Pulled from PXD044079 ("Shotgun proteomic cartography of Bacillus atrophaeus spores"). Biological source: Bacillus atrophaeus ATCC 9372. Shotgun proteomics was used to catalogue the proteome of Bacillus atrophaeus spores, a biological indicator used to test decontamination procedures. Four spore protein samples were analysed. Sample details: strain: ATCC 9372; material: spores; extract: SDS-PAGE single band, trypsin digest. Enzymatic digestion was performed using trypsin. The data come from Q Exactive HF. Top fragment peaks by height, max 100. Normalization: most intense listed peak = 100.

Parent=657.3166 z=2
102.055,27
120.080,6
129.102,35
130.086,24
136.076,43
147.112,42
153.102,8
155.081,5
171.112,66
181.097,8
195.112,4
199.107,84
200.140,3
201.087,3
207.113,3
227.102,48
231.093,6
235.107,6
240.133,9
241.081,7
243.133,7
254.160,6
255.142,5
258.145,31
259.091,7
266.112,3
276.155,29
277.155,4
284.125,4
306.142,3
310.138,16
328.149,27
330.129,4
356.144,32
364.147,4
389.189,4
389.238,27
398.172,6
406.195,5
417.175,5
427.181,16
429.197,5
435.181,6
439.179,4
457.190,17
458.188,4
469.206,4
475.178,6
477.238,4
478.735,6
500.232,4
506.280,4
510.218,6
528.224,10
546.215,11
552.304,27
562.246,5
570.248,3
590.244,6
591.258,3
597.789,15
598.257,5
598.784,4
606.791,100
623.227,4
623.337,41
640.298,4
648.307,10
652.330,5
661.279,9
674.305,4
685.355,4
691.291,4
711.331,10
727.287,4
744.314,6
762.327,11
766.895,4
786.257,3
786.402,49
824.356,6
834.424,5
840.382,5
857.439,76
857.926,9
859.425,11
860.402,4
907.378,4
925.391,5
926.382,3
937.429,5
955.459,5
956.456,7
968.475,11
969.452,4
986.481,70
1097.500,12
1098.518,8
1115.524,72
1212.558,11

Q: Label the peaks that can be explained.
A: {"147.112": "y_1 +K", "276.155": "y_2 +E", "389.238": "y_3 +L", "552.304": "y_4 +Y", "623.337": "y_5 +A", "786.402": "y_6 +Y", "857.439": "y_7 +A", "986.481": "y_8 +E", "1115.524": "y_9 +E", "606.791": "y_10^2 +P", "199.107": "b_2 +TP", "328.149": "b_3 +E", "457.190": "b_4 +E", "528.224": "b_5 +A", "691.291": "b_6 +Y", "762.327": "b_7 +A", "925.391": "b_8 +Y", "129.102": "y_1-H2O", "130.086": "y_1-NH3", "258.145": "y_2-H2O", "968.475": "y_8-H2O", "969.452": "y_8-NH3", "1097.500": "y_9-H2O", "597.789": "y_10-H2O^2", "181.097": "b_2-H2O", "310.138": "b_3-H2O", "439.179": "b_4-H2O", "510.218": "b_5-H2O", "744.314": "b_7-H2O", "907.378": "b_8-H2O", "171.112": "a_2", "429.197": "a_4", "500.232": "a_5", "648.307": "precursor-H2O^2", "201.087": "internal EA", "207.113": "internal AY-CO", "227.102": "internal PE", "235.107": "internal AY", "241.081": "internal EE-H2O", "243.133": "internal LE", "259.091": "internal EE", "277.155": "internal YL", "306.142": "internal AYA", "330.129": "internal EEA", "356.144": "internal PEE", "364.147": "internal EAY", "398.172": "internal YAY", "406.195": "internal YLE", "427.181": "internal PEEA", "469.206": "internal AYAY", "590.244": "internal PEEAY", "661.279": "internal PEEAYA", "102.055": "immonium E", "136.076": "immonium Y"}

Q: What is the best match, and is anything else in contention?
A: {"TPEEAYAYLEK": "99%"}